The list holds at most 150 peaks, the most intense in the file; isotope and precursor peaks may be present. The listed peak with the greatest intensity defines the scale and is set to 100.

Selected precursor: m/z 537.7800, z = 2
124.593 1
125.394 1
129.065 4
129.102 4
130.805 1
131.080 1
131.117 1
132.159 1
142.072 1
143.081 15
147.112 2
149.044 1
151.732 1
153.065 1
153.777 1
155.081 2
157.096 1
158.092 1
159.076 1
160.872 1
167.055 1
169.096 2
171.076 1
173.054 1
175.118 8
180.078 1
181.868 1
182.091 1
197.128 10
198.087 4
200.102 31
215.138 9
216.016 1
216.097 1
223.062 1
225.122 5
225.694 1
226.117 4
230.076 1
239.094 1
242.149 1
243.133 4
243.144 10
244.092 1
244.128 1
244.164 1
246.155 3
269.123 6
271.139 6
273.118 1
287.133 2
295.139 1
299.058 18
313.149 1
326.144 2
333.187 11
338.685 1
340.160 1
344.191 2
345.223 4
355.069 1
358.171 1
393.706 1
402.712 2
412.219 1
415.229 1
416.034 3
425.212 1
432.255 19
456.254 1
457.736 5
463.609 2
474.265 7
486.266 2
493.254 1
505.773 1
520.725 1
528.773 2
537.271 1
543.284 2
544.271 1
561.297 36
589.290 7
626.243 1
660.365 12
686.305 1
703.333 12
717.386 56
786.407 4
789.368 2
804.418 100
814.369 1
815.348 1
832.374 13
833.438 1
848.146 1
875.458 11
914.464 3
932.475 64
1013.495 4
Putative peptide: AAGASGVEVGTR
Probability: 99%
Chemical formula: C43H75N15O17 | Precursor error: -1.0 ppm | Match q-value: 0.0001
Fragment ions: {"129.065": "internal-AG", "129.102": "internal-GV-CO", "131.080": "internal-AS-CO", "143.081": "b2", "157.096": "internal-GV", "158.092": "y1-NH3", "159.076": "internal-AS", "175.118": "y1", "182.091": "b3-H2O", "198.087": "internal-GAS-H2O", "200.102": "b3", "216.097": "internal-GAS", "226.117": "internal-SGV-H2O", "243.144": "a4", "244.128": "internal-SGV", "271.139": "b4", "273.118": "internal-GASG", "287.133": "internal-AGAS", "333.187": "y3", "340.160": "b5-H2O", "358.171": "b5", "393.706": "y8-H2O(2+)", "402.712": "y8(2+)", "415.229": "y4-NH3", "432.255": "y4", "457.736": "y10-H2O(2+)", "493.254": "y11-H2O(2+)", "528.773": "prec-H2O(2+)", "543.284": "y5-H2O", "544.271": "y5-NH3", "561.297": "y5", "660.365": "y6", "717.386": "y7", "786.407": "y8-H2O", "804.418": "y8", "875.458": "y9", "914.464": "y10-H2O", "932.475": "y10"}

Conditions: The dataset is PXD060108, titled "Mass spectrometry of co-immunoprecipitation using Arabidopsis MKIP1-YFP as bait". In terms of species, the sample is from Arabidopsis thaliana. Sample details: strain: Col-0; extract: anti-YFP co-immunoprecipitate. The peptides come from proteins digested with trypsin. Which instrument? Q Exactive. These are deconvoluted peaks, so an ion of higher charge, the precursor included, can appear at its 1+ m/z.